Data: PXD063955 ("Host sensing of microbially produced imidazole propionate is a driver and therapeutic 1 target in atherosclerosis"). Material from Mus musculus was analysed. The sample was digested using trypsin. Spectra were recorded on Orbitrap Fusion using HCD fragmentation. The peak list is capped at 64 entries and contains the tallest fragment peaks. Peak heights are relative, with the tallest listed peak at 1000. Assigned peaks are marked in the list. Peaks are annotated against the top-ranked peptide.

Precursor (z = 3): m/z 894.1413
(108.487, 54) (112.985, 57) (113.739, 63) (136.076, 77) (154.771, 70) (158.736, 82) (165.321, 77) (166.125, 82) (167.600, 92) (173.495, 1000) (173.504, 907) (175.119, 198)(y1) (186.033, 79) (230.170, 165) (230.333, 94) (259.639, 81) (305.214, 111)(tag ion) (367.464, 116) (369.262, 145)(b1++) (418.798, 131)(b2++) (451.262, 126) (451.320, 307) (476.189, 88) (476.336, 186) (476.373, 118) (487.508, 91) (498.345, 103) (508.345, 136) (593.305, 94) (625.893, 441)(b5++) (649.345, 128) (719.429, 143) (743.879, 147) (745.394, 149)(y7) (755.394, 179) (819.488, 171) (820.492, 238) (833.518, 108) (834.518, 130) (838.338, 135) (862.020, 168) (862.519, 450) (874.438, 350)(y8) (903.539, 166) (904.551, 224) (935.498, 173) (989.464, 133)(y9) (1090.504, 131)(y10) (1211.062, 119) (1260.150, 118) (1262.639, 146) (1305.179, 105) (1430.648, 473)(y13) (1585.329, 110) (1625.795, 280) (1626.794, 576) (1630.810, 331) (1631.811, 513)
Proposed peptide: (+304.21)-K(+304.21)VWLDPNETN(+0.98)EIANANSR (prob. 0.90)
Mods: a TMTpro tag on the N-terminus, a TMTpro tag on K1 and deamidation on N10
Share of listed intensity explained: 20%
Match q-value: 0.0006
Source protein: Large ribosomal subunit protein eL19 (Rpl19, P84099)
Protein positions: 21-38
Protein's organism: Mus musculus